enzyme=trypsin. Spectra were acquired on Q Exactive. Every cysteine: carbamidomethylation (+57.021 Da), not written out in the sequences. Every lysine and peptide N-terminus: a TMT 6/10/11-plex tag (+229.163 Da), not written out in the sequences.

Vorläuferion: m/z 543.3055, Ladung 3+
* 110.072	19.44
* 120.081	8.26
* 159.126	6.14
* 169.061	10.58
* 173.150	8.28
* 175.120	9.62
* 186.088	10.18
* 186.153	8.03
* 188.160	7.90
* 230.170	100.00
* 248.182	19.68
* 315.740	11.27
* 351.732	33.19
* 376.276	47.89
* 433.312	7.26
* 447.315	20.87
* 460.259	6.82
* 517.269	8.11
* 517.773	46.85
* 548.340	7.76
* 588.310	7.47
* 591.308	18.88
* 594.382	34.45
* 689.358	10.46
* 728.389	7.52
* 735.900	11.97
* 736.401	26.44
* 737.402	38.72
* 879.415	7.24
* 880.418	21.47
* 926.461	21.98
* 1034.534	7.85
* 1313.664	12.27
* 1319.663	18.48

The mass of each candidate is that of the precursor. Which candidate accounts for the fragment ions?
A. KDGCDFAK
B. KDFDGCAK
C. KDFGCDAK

The answer is A. b and y ions matched to peaks: 9 for A, 5 for B and 5 for C.

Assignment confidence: 99%
Labelled peaks: 230.170 = intact tag | 376.276 = y1 | 517.773 = b5++ | 594.382 = y3 | 351.732 = b2++ | 926.461 = y6 | 447.315 = y2 | 591.308 = b6++ | 120.081 = Imm-F | 1034.534 = b5 | 460.259 = b4++